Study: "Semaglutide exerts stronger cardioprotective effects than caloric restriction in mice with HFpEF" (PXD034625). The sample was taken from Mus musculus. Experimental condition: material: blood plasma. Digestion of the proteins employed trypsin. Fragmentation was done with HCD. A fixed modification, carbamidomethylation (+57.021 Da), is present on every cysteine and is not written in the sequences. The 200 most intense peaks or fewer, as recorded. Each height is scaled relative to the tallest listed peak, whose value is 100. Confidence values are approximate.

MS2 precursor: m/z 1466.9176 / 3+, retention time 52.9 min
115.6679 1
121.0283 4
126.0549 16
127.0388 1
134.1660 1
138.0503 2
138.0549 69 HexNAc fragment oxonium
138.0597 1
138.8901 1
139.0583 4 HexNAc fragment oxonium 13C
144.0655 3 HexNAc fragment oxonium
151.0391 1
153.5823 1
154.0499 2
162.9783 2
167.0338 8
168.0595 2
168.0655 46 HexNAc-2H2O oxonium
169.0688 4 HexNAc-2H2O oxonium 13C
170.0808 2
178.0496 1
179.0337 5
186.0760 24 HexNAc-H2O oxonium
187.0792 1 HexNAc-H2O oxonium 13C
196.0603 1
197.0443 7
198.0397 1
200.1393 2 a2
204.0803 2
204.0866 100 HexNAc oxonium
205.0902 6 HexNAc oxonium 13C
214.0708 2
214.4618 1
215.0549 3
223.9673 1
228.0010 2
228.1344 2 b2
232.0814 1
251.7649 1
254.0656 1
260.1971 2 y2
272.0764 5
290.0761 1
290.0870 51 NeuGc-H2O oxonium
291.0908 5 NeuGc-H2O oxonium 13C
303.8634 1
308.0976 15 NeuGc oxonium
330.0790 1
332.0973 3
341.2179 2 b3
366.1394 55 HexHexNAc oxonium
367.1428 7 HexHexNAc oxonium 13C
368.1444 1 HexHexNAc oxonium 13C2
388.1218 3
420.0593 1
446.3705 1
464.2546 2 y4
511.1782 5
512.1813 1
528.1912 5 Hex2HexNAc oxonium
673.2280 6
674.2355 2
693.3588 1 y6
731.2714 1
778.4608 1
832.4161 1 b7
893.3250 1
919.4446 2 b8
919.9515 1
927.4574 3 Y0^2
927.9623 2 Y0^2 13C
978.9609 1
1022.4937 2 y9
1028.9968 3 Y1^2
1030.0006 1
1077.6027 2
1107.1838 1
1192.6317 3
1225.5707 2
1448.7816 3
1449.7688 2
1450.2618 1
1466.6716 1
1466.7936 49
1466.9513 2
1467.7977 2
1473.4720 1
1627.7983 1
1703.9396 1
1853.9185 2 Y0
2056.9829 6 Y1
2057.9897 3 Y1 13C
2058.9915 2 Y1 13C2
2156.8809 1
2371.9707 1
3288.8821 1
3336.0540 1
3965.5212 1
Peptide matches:
* NLINDYVSN[Glycan:HexNAc4Hex5NeuGc3]QTQGM[Oxidation]IK via the M+1 peak - good
Modified residues: an N-glycan of composition HexNAc4Hex5NeuGc3 on N9 and oxidation on M14 | Elemental formula: C173H281N29O100S | Calculated mass: 4396.7515 Da | Intensity explained: 69% | Cleavages seen: 7 of 15 | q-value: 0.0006 | Protein match: Serine protease inhibitor A3K (Serpina3k, P07759) | Taxon: Mus musculus | Stretches of unproven order: N1-L2, N4-V7, N9-Q10, T11-Q12, G13-M14, I15-K16